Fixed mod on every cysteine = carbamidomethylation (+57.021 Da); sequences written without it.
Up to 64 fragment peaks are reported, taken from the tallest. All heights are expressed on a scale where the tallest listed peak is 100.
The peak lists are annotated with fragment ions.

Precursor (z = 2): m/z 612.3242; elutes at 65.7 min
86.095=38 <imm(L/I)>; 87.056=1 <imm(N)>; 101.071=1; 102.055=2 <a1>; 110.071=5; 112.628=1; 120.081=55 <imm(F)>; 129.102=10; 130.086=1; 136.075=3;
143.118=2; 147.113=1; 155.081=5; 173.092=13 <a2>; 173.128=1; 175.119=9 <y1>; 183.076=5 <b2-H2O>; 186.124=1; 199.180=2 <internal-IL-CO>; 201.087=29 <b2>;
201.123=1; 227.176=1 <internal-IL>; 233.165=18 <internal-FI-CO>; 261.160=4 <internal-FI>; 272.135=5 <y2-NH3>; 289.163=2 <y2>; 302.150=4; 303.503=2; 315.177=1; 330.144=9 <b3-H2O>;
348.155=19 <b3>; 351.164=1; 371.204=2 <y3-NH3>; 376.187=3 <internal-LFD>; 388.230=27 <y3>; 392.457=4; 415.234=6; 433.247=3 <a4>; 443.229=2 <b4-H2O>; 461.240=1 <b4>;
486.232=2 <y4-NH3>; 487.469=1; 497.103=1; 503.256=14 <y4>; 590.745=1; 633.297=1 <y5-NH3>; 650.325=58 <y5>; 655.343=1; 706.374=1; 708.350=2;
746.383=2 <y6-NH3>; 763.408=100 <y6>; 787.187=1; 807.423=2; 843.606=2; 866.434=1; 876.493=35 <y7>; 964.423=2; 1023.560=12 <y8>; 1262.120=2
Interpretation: EAFILFDVNR
Confidence: almost certain, 99%
Modifications: none
Monoisotopic mass: 1222.6346 Da
Share of listed intensity explained: 87%
Precursor neutral mass: 1222.634 Da

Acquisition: Source organism: Schistosoma mansoni. The sample: material: esophageal fragment; time: adult, 45 days after mouse infection. Cleaved with trypsin.